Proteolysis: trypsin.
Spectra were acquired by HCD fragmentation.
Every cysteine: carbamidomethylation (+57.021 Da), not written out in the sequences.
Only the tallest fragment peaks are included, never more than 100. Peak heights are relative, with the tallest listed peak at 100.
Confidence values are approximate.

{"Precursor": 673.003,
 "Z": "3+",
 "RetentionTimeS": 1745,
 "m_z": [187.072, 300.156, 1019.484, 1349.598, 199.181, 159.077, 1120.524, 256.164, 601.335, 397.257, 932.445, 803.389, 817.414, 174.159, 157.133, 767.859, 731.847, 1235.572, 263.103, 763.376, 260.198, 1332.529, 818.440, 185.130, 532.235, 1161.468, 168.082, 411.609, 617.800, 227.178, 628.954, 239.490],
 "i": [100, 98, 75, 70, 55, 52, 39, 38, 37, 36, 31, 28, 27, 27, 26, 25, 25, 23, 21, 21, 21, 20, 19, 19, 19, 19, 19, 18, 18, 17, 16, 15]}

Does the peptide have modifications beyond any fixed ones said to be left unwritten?
No modification to report.

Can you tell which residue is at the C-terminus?
Lysine, K.

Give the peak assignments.
ion	m/z
b2	187.07
b3	300.16
y8	1019.48
y11	1349.60
internal-II-CO	199.18
a2	159.08
y9	1120.52
internal-IAA	256.16
y3	397.26
y7	932.45
y6	817.41
internal-IA-CO	157.13
y12++	731.85
y2	260.20
internal-IA	185.13
internal-II	227.18

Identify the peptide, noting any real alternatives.
#1 GEIIAALDNTSDQEYHIK | 0.99